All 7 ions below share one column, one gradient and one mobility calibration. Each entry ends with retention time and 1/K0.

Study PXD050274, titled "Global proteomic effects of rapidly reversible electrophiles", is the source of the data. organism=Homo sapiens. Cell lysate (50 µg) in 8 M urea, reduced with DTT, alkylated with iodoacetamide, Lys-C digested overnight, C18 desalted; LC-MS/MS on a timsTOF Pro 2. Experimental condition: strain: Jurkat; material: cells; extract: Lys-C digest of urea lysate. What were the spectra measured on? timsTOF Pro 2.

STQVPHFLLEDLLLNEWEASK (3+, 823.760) RT 51.8 min; 1/K0 = 1.013
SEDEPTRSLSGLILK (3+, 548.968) RT 33.6 min; 1/K0 = 0.808
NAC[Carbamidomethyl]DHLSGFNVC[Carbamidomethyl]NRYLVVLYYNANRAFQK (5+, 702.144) RT 42.6 min; 1/K0 = 0.942
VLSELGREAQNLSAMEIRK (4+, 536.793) RT 33.5 min; 1/K0 = 0.805
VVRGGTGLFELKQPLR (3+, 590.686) RT 30.1 min; 1/K0 = 0.872
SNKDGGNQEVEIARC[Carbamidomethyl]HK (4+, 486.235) RT 15.0 min; 1/K0 = 0.742
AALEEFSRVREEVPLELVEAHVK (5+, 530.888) RT 38.7 min; 1/K0 = 0.814